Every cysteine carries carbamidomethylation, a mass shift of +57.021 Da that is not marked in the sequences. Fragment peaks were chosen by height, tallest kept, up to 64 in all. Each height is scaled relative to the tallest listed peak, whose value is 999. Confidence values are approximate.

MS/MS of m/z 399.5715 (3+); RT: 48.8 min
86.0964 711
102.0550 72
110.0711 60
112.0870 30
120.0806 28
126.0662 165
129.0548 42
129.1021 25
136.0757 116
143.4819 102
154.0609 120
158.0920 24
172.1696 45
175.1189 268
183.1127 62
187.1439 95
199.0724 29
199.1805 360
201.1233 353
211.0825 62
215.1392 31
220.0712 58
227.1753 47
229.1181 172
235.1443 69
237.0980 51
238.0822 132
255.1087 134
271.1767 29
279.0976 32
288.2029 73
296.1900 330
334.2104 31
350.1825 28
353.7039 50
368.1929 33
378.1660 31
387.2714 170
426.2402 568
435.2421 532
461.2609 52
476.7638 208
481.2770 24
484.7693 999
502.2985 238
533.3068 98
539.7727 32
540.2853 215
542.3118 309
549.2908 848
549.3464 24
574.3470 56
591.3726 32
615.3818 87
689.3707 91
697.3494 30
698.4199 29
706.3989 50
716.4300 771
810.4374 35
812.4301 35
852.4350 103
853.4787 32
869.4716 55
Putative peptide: LITH(ox)TLDVIR (confidence 75%)
Neutral mass: 1195.693 Da
Fragment ions: 716.4300 = y6; 86.0964 = immonium L/I; 426.2402 = y7-H2O^2+; 435.2421 = y7^2+; 199.1805 = a2; 201.1233 = LD-CO internal; 542.3118 = y9^2+; 175.1189 = y1; 502.2985 = y4; 476.7638 = y8-H2O^2+; 229.1181 = LD internal; 387.2714 = y3; 255.1087 = TH(ox) internal; 533.3068 = y9-H2O^2+; 187.1439 = IT-CO internal; 615.3818 = y5; 288.2029 = y2; 110.0711 = immonium H; 237.0980 = TH(ox)-H2O internal; 227.1753 = b2; 810.4374 = b7; 368.1929 = ITH(ox) internal; 215.1392 = IT internal; 112.0870 = immonium R-NH3; 271.1767 = y2-NH3; 698.4199 = y6-H2O; 350.1825 = ITH(ox)-H2O internal; 158.0920 = y1-NH3; 481.2770 = b4

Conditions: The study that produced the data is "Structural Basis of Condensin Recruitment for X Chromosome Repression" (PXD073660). Organism: Caenorhabditis elegans. Experimental condition: treatment: BS3 cross-linking; dose: 0.5 mM BS3; extract: in-gel trypsin digest of cross-linked bands. Peptides were produced with trypsin as the protease. The measurements were made on Orbitrap Ascend.